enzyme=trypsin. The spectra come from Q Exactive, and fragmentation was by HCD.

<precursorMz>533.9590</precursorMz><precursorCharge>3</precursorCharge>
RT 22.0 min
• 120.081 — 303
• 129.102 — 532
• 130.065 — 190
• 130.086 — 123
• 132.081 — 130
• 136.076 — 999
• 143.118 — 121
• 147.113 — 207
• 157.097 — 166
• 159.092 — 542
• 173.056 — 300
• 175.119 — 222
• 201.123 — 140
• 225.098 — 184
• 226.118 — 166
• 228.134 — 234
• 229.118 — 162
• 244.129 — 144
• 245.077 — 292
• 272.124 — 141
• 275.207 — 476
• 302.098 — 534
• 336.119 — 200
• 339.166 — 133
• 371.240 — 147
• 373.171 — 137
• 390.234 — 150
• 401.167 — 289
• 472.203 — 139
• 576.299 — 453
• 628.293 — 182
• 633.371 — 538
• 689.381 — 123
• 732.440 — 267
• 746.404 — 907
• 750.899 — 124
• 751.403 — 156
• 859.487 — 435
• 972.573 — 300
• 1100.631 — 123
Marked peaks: [(746.40, "y(7)"), (302.10, "internal-GDE"), (129.10, "a(2)"), (275.21, "y(2)"), (576.30, "y(5)"), (859.49, "y(8)"), (173.06, "internal-GD"), (972.57, "y(9)"), (245.08, "internal-DE"), (401.17, "b(4)"), (228.13, "internal-VQ"), (147.11, "y(1)"), (628.29, "b(6)"), (157.10, "b(2)"), (229.12, "internal-EV"), (751.40, "y(14)²⁺ M+1"), (390.23, "y(3)"), (244.13, "a(3)"), (272.12, "b(3)"), (201.12, "internal-EV-CO"), (472.20, "internal-DEVQ"), (373.17, "a(4)"), (750.90, "y(14)²⁺"), (689.38, "y(6)"), (130.09, "y(1)-NH3"), (1100.63, "y(10)")]
Peptide call: VGDEVQLLGLGEDKK
Conf.: near certain
Other contenders: nothing close
PTMs: none; Elemental formula: C69H118N18O25; Monoisotopic mass: 1598.8516 Da; Intensity explained: 63%; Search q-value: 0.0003; Observed mass: 1598.855 Da; Residues the ladder does not order: G11-E12